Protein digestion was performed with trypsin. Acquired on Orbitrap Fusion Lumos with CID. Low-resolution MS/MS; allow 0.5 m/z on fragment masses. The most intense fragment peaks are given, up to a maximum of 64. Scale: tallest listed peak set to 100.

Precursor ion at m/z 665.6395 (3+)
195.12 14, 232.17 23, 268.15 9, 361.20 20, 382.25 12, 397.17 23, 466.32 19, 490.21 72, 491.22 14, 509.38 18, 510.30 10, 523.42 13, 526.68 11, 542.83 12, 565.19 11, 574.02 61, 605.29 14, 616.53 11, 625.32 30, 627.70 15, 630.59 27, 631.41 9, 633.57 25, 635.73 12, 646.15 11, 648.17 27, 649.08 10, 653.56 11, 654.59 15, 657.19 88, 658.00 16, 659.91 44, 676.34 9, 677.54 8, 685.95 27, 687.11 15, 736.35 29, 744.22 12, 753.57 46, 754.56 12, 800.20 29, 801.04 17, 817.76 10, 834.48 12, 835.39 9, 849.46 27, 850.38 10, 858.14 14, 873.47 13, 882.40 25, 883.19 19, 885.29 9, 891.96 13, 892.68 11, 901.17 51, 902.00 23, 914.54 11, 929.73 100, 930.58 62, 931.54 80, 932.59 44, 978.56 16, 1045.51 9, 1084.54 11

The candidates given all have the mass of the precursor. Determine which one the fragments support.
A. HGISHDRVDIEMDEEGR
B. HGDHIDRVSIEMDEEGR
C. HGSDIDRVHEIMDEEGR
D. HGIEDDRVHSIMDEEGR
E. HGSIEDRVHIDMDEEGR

Final answer: C, HGSDIDRVHEIMDEEGR.

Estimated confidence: 0.99
Peak identities:
- b2, 195.12
- y2, 232.17
- y3, 361.20
- b4, 397.17
- y4, 490.21
- y4 iso1, 491.22
- b9²⁺, 509.38
- b10²⁺, 574.02
- y5, 605.29
- b6, 625.32
- b11²⁺, 630.59
- precursor-H2O³⁺, 659.91
- y11²⁺, 685.95
- y6, 736.35
- b13²⁺, 753.57
- y13²⁺, 800.20
- y7, 849.46
- y7 iso1, 850.38
- b15-H2O²⁺, 873.47
- b15²⁺, 882.40
- y15²⁺, 901.17
- y16²⁺, 929.73
- y8, 978.56